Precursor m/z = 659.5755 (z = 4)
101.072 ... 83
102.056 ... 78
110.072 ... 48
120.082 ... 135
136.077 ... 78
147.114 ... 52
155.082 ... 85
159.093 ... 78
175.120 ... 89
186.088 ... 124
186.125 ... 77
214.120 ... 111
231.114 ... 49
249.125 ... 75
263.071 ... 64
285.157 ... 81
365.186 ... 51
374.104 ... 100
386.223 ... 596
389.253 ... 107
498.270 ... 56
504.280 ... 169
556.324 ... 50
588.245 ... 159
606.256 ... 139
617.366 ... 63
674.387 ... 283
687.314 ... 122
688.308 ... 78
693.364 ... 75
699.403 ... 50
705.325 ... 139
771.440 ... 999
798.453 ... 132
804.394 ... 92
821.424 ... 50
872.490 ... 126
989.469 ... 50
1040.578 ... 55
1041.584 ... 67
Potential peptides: {"EFSNQVVGQVNVEM(+15.99)DATPGIDLTR": 0.90}
Modifications: oxidation on M14
Elemental formula: C111H179N31O41S
Precursor error: +5.1 ppm
Intensity explained: 79%
Species: Homo sapiens
Measured neutral mass: 2634.273 Da
Order not fixed by the main ion series: E1-Q5, G8-Q9, V10-A16, L22-T23
Peak labels: 175.120 [y1 +R] | 389.253 [y3 +LT] | 504.280 [y4 +D] | 617.366 [y5 +I] | 674.387 [y6 +G] | 771.440 [y7 +P] | 386.223 [y7 2+] | 872.490 [y8 +T] | 606.256 [b5] | 705.325 [b6 +V] | 804.394 [b7 +V] | 989.469 [b9 +GQ] | 186.125 [y3-H2O 2+] | 588.245 [b5-H2O] | 687.314 [b6-H2O] | 102.056 [a1] | 249.125 [a2] | 155.082 [internal PG] | 186.088 [internal GQ] | 214.120 [internal VN] | 263.071 [internal M(+15.99)D] | 285.157 [internal VGQ] | 101.072 [Q immonium] | 120.082 [F immonium]

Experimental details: Sample organism: Homo sapiens. Conditions of this sample: material: saliva; clinical group: healthy. Proteolysis was carried out with trypsin. MS2 fragmentation method: HCD.